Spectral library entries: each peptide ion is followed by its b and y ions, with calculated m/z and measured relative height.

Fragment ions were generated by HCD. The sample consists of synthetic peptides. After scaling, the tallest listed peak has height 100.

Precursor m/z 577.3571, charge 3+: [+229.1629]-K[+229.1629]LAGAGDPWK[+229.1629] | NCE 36
(294.22 7) b1(2+)
(330.21 12) y3(2+)
(350.76 9) b2(2+)
(376.28 21) y1
(386.28 13) b3(2+)
(414.79 9) b4(2+)
(450.31 7) b5(2+)
(478.82 6) b6(2+)
(536.33 100) b7(2+)
(562.36 13) y2
(584.86 3) b8(2+)
(587.43 4) b1
(659.41 60) y3
(677.90 1) b9(2+)
(700.51 2) b2
(771.55 2) b3
(774.43 1) y4
(828.57 1) b4
(831.46 3) y5
(899.61 1) b5
(902.49 1) y6
(956.63 2) b6
(959.51 3) y7
(1030.55 2) y8
(1071.66 13) b7
(1143.64 1) y9

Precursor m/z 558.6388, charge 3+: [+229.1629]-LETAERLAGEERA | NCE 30
(246.16 26) y2
(343.25 11) b1
(373.20 3) y7(2+)
(375.20 91) y3
(451.25 26) y8(2+)
(465.27 37) b6(2+)
(472.30 26) b2
(504.24 3) y4
(521.81 6) b7(2+)
(551.29 3) y10(2+)
(557.33 11) b8(2+)
(561.26 33) y5
(573.34 13) b3
(585.84 9) b9(2+)
(601.81 28) y11(2+)
(632.30 30) y6
(644.38 20) b4
(650.36 100) b10(2+)
(666.33 8) y12(2+)
(714.88 28) b11(2+)
(745.38 22) y7
(773.42 15) b5

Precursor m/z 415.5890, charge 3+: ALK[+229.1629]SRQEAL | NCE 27
(132.10 22) y1
(185.13 6) b2
(203.14 6) y2
(271.70 3) b3(2+)
(352.19 2) y6(2+)
(393.26 5) b5(2+)
(457.29 8) b6(2+)
(521.81 100) b7(2+)
(530.82 32) y7(2+)
(557.33 99) b8(2+)
(587.36 5) y8(2+)
(616.34 1) y5
(703.37 9) y6

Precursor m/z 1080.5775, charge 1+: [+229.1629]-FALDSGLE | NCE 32
(377.24 33) b1
(448.28 52) b2
(561.36 31) b3
(676.39 100) b4
(763.42 22) b5
(820.44 35) b6
(933.52 23) b7

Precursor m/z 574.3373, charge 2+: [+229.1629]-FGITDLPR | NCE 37
(175.12 25) y1
(272.17 16) y2
(377.24 10) b1
(385.26 81) y3
(434.26 10) b2
(500.28 3) y4
(547.34 12) b3
(601.33 4) y5
(648.39 6) b4
(714.41 2) y6
(763.42 100) b5
(771.44 12) y7
(876.50 14) b6

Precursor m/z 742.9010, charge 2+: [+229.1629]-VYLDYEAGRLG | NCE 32
(189.12 5) y2
(329.24 40) b1
(345.22 1) y3
(402.25 3) y4
(473.28 31) y5
(492.30 19) b2
(602.33 4) y6
(605.39 13) b3
(648.84 38) b9(2+)
(705.38 8) b10(2+)
(720.41 96) b4
(765.39 100) y7
(880.42 17) y8
(883.48 18) b5
(993.50 17) y9
(1012.52 37) b6
(1083.56 9) b7
(1140.58 7) b8
(1156.56 55) y10